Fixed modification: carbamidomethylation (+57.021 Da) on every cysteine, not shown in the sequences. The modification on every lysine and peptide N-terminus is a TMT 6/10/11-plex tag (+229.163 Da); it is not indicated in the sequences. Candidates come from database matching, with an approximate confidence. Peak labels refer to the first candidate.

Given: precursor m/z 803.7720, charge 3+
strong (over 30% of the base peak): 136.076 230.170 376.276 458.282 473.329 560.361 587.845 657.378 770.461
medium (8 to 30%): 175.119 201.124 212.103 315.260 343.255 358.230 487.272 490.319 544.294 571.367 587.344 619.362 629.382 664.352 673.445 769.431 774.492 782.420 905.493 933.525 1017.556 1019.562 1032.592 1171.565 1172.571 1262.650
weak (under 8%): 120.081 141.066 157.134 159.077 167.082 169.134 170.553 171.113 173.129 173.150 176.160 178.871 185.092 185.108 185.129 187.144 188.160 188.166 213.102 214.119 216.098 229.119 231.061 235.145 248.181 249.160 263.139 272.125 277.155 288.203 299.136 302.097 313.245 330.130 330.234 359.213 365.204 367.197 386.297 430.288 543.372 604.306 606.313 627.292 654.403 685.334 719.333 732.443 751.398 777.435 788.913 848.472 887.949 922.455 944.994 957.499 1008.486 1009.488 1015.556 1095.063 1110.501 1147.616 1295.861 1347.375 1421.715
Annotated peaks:
- y1 +K, 376.276
- y2 +P, 473.329
- y3 +S, 560.361
- y4 +I, 673.445
- y5 +T, 774.492
- b1 +Q, 358.230
- b2 +E, 487.272
- b3 +G, 544.294
- b4 +I, 657.378
- b5 +L, 770.461
- b6 +Y, 933.525
- b7 +V, 1032.592
- b8 +D, 1147.616
- b9 +D, 1262.650
- a1, 330.234
- a4, 629.382
- int. DDA, 302.097
- int. VDD, 330.130
- imm(Y), 136.076
- cleaved tag, 230.170
ID: QEGILYVDDASSQTISPK
Confidence: very strong, 99%
Modified residues: only the fixed ones
Elemental formula: C100[13C]8H175N23[15N]2O36
Calculated monoisotopic mass: 2408.2841 Da
Intensity explained: 49%
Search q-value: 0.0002
Organism: Mus musculus

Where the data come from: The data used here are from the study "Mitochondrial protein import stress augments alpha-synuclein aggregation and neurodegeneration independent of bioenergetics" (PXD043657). Sample species: Mus musculus. Recorded for this sample: material: spinal cord, Triton X-100 insoluble fraction; extract: 0.5% Triton X-100 insoluble fraction. Proteolytic enzyme: trypsin. Instrument for these spectra: Orbitrap Fusion Lumos.